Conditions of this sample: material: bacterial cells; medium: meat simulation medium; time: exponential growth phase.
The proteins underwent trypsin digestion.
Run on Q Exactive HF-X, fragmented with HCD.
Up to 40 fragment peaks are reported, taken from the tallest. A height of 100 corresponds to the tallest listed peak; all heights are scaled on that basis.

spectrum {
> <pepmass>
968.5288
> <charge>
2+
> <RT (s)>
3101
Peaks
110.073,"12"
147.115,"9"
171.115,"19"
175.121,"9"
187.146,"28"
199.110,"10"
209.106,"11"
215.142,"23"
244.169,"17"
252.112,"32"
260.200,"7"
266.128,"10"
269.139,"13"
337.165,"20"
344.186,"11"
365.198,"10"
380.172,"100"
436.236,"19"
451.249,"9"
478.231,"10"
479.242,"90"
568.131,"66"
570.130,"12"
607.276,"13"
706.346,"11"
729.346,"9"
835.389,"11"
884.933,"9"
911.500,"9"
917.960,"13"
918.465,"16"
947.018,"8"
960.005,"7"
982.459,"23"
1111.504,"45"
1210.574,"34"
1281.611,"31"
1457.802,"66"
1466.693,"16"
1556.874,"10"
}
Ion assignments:
- 147.115: y1 +K
- 260.200: y2 +L
- 1457.802: y13
- 1556.874: y14 +V
- 911.500: y16^2 +HQ
- 252.112: b2 +[Carbamyl]-AH
- 380.172: b3 +Q
- 479.242: b4 +V
- 451.249: a4
- 960.005: precursor-NH3^2
- 187.146: TL-CO internal
- 215.142: TL internal
- 266.128: HQ internal
- 365.198: HQV internal
- 110.073: Imm-H
Rank 1: [Carbamyl]-AHQVPLSLEQNDLSTLK, probability 0.40
Precursor neutral mass: 1935.043 Da